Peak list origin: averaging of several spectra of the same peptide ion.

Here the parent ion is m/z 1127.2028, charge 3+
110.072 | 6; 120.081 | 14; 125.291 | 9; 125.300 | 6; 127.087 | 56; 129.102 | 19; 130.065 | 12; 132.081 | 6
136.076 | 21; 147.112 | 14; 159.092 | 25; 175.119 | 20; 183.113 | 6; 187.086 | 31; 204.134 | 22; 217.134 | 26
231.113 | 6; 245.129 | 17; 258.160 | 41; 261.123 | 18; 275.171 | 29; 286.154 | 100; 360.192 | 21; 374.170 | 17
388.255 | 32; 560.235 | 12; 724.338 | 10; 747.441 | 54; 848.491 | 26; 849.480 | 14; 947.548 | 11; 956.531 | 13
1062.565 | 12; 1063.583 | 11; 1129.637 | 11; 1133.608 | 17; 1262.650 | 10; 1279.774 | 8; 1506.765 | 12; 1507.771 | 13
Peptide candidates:
1. VWVN[Deamidated]NQEVMEHQGGYTPFEADVTPYVIAGK, probability 40%
2. VWVNN[Deamidated]QEVMEHQGGYTPFEADVTPYVIAGK, probability 40%
Interpreted peaks (top candidate):
110.072 | 6 "immonium H"; 120.081 | 14 "immonium F"; 125.291 | 9 "unassigned"; 125.300 | 6 "unassigned"; 127.087 | 56 "unassigned"; 129.102 | 19 "y1-H2O"; 130.065 | 12 "unassigned"; 132.081 | 6 "unassigned"
136.076 | 21 "immonium Y"; 147.112 | 14 "y1"; 159.092 | 25 "immonium W"; 175.119 | 20 "unassigned"; 183.113 | 6 "unassigned"; 187.086 | 31 "unassigned"; 204.134 | 22 "y2"; 217.134 | 26 "PF-CO internal"
231.113 | 6 "VM internal"; 245.129 | 17 "PF internal"; 258.160 | 41 "a2"; 261.123 | 18 "PY internal"; 275.171 | 29 "y3"; 286.154 | 100 "b2"; 360.192 | 21 "PYV internal"; 374.170 | 17 "PFE internal"
388.255 | 32 "y4"; 560.235 | 12 "PFEAD internal"; 724.338 | 10 "b6-H2O"; 747.441 | 54 "y7"; 848.491 | 26 "y8"; 849.480 | 14 "y8 isotope"; 947.548 | 11 "y9"; 956.531 | 13 "unassigned"
1062.565 | 12 "y10"; 1063.583 | 11 "y10 isotope"; 1129.637 | 11 "unassigned"; 1133.608 | 17 "y11"; 1262.650 | 10 "y12"; 1279.774 | 8 "unassigned"; 1506.765 | 12 "y14"; 1507.771 | 13 "y14 isotope"

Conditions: Sampled organism(s): Escherichia coli. The peptide ions were fragmented by HCD.